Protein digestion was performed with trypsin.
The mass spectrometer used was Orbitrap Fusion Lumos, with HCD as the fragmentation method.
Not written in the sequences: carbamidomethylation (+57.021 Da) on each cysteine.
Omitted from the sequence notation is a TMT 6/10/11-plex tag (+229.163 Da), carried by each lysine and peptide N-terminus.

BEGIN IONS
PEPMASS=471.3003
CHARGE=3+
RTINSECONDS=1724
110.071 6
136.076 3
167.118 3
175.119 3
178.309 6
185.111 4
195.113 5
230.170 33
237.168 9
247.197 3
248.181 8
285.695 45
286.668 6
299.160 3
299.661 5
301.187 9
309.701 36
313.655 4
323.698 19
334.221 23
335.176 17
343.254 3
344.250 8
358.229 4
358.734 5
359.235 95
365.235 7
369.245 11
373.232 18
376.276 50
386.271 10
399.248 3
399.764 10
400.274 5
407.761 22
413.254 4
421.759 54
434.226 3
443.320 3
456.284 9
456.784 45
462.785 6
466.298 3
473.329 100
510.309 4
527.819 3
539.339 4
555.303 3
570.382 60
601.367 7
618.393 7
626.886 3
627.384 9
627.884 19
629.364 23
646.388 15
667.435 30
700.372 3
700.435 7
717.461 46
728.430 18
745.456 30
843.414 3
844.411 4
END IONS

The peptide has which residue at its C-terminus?
Lysine, symbol K.

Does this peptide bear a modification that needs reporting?
No modification to report.

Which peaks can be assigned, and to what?
  376.28 y1 +K
  473.33 y2 +P
  237.17 y2²⁺
  570.38 y3 +P
  285.70 y3²⁺
  667.44 y4 +P
  334.22 y4²⁺
  386.27 b1 +R
  646.39 b3 +PY
  323.70 b3²⁺
  745.46 b4 +V
  373.23 b4²⁺
  421.76 b5²⁺ +P
  466.30 b2-NH3
  629.36 b3-NH3
  728.43 b4-NH3
  618.39 a3
  717.46 a4
  167.12 PP-CO internal
  195.11 PP internal
  136.08 Y immonium
  230.17 tag ion

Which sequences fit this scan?
1. RPYVPPPK: confident, 99%

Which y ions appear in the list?
y1, y2, y3 and y4.

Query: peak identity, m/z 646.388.
m/z 646.388 is b3: the first 3 residues (RPY), charge 1+.

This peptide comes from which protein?
Protein TIC 62, chloroplastic (TIC62, Q8H0U5), residues 330 to 337; it is shared, with other genes numbering 4.

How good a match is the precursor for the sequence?
The theoretical m/z is 471.2990, which gives an error of +2.7 ppm.